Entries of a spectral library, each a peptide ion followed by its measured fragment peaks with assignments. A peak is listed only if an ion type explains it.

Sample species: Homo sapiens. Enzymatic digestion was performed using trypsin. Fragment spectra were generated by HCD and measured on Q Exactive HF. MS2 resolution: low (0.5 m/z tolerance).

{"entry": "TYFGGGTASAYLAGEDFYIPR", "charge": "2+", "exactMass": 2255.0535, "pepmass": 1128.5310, "mzs": [136.1, 175.1, 237.1, 254.2, 255.1, 265.2, 272.1, 368.3, 385.2, 548.3, 666.3, 695.4, 696.4, 810.4, 996.4, 1067.4, 1180.6, 1343.6, 1344.6, 1414.6, 1501.7, 1572.8], "intensities": [241, 315, 799, 97, 335, 271, 723, 91, 196, 151, 89, 1000, 91, 233, 464, 561, 472, 473, 99, 339, 216, 110], "label": ["immonium Y", "y1", "a2", "y2-H2O", "y2-NH3", "b2", "y2", "y3-NH3", "y3", "y4", "b7-H2O", "y5", "y5 iso1", "y6", "y8", "y9", "y10", "y11", "y11 iso1", "y12", "y13", "y14"]}
Estimated confidence: 0.99

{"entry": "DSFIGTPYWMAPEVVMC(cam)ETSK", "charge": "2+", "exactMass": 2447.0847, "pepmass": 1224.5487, "mzs": [120.2, 159.1, 185.1, 203.0, 318.2, 322.1, 332.2, 335.2, 350.1, 447.2, 463.1, 502.3, 621.3, 624.3, 625.3, 755.3, 756.3, 854.4, 1161.5, 1179.5, 1180.5, 1250.5, 1381.5], "intensities": [344, 359, 216, 181, 177, 160, 773, 317, 633, 595, 215, 158, 193, 555, 150, 611, 166, 348, 172, 1000, 531, 380, 187], "label": ["immonium F", "immonium W", "b2-H2O", "b2", "y3-NH3", "a3", "b3-H2O", "y3", "b3", "y4-NH3", "b4", "b5-H2O", "b6", "y5", "y5 iso1", "y6", "y6 iso1", "y7", "y10-H2O", "y10", "y10 iso1", "y11", "y12"]}
Estimated confidence: 0.99